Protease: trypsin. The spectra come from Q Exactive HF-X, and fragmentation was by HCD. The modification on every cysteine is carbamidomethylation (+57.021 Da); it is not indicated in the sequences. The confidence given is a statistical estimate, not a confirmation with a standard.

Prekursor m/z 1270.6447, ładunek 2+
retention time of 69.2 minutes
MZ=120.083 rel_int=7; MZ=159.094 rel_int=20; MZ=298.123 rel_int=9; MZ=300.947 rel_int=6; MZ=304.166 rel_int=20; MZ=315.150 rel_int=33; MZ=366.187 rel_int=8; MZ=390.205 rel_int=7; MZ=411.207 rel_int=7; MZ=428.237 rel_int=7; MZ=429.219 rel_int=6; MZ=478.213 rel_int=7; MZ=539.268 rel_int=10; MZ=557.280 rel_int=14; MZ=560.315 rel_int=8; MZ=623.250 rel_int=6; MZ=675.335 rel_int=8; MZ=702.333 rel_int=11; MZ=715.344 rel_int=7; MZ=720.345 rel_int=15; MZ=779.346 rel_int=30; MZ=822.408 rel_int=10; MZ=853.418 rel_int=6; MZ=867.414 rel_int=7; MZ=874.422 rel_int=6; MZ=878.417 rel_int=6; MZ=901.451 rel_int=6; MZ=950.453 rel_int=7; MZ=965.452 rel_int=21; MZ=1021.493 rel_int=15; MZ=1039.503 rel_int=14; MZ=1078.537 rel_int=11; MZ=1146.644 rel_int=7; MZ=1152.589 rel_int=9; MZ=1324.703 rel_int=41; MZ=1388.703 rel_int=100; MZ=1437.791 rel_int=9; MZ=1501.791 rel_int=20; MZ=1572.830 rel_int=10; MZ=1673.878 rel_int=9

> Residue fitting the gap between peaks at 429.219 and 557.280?
The gap equals 128.061 and corresponds to glutamine (Q), which has a residue mass of 128.059.

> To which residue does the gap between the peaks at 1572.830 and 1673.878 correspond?
The difference is 101.048, which corresponds to threonine (T), residue mass 101.048.

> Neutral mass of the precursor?
2539.275 Da, calculated as (m/z − 1.00728) × 2.

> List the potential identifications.
EIWQYFTALPNVLSVGVM[Oxidation]GDER
Probability correct: 0.99

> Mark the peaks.
120.083: imm(F), 159.094: imm(W), 304.166: y2, 315.150: internal WQ, 411.207: b3-H2O, 428.237: internal IWQ, 429.219: b3, 478.213: internal WQY, 539.268: b4-H2O, 557.280: b4, 623.250: y5, 702.333: b5-H2O, 715.344: y7-CH4SO, 720.345: b5, 779.346: y7, 867.414: b6, 878.417: y8, 901.451: y9-CH4SO, 950.453: b7-H2O, 965.452: y9, 1021.493: b8-H2O, 1039.503: b8, 1078.537: y10, 1152.589: b9, 1324.703: y13-CH4SO, 1388.703: y13, 1437.791: y14-CH4SO, 1501.791: y14, 1572.830: y15, 1673.878: y16
Likely co-fragmented peptide: FAFIGMGQILNNSPILFDGINEK (2+, m/z 1269.68): 366.187: b3, 390.205: y3, 560.315: y5, 822.408: y7